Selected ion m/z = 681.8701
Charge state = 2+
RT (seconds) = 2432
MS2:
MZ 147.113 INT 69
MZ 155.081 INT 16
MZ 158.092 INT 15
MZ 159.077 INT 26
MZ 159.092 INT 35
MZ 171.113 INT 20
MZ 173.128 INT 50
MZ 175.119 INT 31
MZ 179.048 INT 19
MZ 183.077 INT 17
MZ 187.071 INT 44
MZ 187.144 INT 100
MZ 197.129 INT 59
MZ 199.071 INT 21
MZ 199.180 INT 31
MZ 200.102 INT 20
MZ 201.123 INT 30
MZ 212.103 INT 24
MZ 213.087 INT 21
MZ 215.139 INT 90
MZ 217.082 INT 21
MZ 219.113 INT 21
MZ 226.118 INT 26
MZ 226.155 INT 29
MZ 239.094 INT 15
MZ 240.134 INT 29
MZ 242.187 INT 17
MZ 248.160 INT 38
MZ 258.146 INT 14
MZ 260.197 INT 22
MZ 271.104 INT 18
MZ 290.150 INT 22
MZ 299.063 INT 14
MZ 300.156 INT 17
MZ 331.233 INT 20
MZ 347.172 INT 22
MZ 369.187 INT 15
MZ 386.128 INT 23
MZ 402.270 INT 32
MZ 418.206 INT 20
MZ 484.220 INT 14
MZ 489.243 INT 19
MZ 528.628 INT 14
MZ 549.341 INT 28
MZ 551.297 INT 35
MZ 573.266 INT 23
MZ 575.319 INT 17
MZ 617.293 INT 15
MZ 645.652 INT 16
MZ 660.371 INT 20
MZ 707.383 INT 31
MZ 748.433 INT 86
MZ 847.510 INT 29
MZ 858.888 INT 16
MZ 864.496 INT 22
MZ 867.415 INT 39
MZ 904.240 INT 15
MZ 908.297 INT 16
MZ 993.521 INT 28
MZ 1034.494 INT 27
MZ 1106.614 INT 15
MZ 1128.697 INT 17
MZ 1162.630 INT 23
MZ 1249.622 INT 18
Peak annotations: y1 (147.11) | y2 (260.20) | y3 (331.23) | y4 (402.27) | y5 (549.34) | y7 (748.43) | y8 (847.51) | y12 (1162.63) | b2 (201.12) | b3 (258.15) | y2-H2O (242.19) | y6-NH3 (660.37) | b3-H2O (240.13) | a2 (173.13) | int(FAA) (290.15) | int(AQF) (347.17) | int(AQFA) (418.21)
Peptide: ISGSGNVAQFAALK
Assignment confidence: near certain, 99%
PTMs: none
Chemical formula: C60H99N17O19
Explained intensity: 30%
Bond coverage: 9 of 13
Species: Madurella mycetomatis
Neutral mass: 1361.726 Da
Order taken from the database: I1-S2, S4-N6, A8-Q9

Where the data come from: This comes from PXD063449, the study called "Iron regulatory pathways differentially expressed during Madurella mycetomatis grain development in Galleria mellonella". Species of origin: Madurella mycetomatis. Sample details: strain: MM55; material: mycelia; treatment: iron limitation; time: 7 days; medium: iron-deplete yeast nitrogen base with glucose and glutamine, pH 6.5; extract: SDS lysate, FASP tryptic digest. Proteins were cut into peptides with trypsin. The instrument was Q Exactive, and the fragmentation method was HCD.